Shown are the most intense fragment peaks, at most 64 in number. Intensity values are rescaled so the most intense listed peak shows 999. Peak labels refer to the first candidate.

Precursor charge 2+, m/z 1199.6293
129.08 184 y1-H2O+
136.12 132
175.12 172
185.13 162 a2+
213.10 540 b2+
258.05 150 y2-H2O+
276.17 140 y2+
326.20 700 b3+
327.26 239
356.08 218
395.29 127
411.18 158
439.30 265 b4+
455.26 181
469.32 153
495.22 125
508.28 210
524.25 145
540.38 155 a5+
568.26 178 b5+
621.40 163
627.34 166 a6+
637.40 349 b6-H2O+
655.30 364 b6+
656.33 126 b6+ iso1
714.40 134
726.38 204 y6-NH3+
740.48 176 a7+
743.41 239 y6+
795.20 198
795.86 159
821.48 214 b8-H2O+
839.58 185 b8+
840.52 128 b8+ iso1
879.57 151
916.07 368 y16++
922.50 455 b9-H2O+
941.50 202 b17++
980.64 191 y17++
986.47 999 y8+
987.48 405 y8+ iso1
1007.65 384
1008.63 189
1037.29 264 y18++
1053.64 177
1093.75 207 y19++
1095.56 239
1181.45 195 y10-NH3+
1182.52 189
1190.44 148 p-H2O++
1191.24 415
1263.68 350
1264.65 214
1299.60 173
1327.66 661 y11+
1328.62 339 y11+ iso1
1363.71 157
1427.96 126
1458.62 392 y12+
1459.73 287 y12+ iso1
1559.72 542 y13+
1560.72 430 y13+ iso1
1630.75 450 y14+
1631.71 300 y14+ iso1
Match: VLLIESLATMEPDSRPELQEK, 99%
PTMs: none
Elemental formula: C104H176N26O36S
Calculated mass: 2397.2461 Da
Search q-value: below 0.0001
Source protein: Proteasome adapter and scaffold protein ECM29 (ECPAS, Q5VYK3)
Residues: 1813-1833
Measured neutral mass: 2397.244 Da

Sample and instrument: The sample was obtained from Homo sapiens. Protease used: trypsin. Which instrument and fragmentation? Orbitrap Fusion and HCD. Fragment tolerance: 0.5 m/z.